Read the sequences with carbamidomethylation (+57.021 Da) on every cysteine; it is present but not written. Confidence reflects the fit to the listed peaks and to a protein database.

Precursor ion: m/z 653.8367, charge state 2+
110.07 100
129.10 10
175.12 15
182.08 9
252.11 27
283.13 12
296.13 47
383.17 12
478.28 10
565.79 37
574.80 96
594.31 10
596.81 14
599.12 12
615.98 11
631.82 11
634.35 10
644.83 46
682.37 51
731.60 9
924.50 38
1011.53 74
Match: TGHSK[GG]GFGFVR
Match confidence: confident, 99%
Mods: a diglycine remnant of ubiquitin on K5
Elemental formula: C58H87N19O16
Monoisotopic mass: 1305.6578 Da
Explained intensity: 81%
Bonds covered: 6 of 10
From protein: TAR DNA-binding protein 43 (Tardbp, Q921F2)
Location: 141-151
Precursor neutral mass: 1305.659 Da
Order not fixed by the main ion series: T1-G2, G6-F7, G8-V10
Assignments: 110.07 is imm(H) | 175.12 is y1 | 296.13 is b3 | 383.17 is b4 | 478.28 is y4 | 565.79 is y9-H2O++ | 574.80 is y9++ | 594.31 is y10-H2O++ | 644.83 is p-H2O++ | 682.37 is y6 | 924.50 is y7 | 1011.53 is y8

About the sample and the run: The sample analysed here came from Mus musculus. Recorded for this sample: material: macrophages; treatment: interleukin-4; extract: K-ε-GG ubiquitin remnant peptide enrichment. Protease used: trypsin. For these measurements the instrument was Q Exactive and fragmentation was done by HCD.